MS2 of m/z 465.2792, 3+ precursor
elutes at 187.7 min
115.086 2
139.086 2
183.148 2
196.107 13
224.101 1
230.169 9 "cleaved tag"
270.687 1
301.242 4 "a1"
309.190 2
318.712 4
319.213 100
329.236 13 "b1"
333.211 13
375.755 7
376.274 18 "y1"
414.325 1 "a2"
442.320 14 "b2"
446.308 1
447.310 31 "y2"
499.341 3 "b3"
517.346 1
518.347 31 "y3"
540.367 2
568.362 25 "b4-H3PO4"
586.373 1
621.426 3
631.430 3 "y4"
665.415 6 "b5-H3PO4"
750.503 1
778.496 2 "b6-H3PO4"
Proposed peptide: (+229.16)-VLGS(+79.97)PLAAK(+229.16), 99%
Intensity explained: 50%; Bonds covered: 7 of 8; Taxon: Chlamydomonas reinhardtii; Neutral mass: 1392.816 Da; Order not shown by the fragments: S4-P5

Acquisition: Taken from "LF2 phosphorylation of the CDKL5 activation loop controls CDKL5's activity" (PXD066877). The origin of the sample is Chlamydomonas reinhardtii. Flagella proteins separated by SDS-PAGE, in-gel trypsin digestion, TMT 6-plex labelling, high-pH reversed-phase fractionation (8 fractions) or Fe-NTA phosphopeptide enrichment; nanoLC C18 on Q Exactive Plus or Orbitrap Fusion. Recorded for this sample: method: TMT 6-plex, Q Exactive Plus. Digestion protease: trypsin. Fragmentation technique: HCD.